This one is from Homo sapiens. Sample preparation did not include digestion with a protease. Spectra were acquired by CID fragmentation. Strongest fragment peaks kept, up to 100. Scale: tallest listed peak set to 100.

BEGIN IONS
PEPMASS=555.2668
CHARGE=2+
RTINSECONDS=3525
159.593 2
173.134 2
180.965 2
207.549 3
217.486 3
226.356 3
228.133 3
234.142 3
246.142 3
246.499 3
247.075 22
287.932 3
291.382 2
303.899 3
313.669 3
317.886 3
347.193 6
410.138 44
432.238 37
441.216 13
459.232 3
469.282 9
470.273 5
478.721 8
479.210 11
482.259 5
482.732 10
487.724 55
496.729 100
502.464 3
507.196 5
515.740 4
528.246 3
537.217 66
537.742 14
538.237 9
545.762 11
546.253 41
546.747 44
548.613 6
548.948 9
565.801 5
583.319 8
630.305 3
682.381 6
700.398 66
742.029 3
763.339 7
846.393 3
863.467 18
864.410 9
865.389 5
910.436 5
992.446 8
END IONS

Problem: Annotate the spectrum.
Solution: 246.142: y2; 347.193: y3; 700.398: y6; 863.467: y7; 432.238: y7^2+; 247.075: b2; 410.138: b3; 507.196: b4; 763.339: b6; 992.446: b8; 496.729: b8^2+; 228.133: y2-H2O; 682.381: y6-H2O; 846.393: b7-H2O; 487.724: b8-H2O^2+; 546.253: precursor-H2O^2+; 546.747: precursor-NH3^2+; 583.319: int PKQTQ

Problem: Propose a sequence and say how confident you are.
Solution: MDYPKQTQV [very strong, 99%]

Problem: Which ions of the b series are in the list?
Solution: b2, b3, b4, b6 and b8.

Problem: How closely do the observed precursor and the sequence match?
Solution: Calculation gives m/z 555.2684, hence an error of -2.9 ppm.

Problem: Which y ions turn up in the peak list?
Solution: y2, y3, y6 and y7.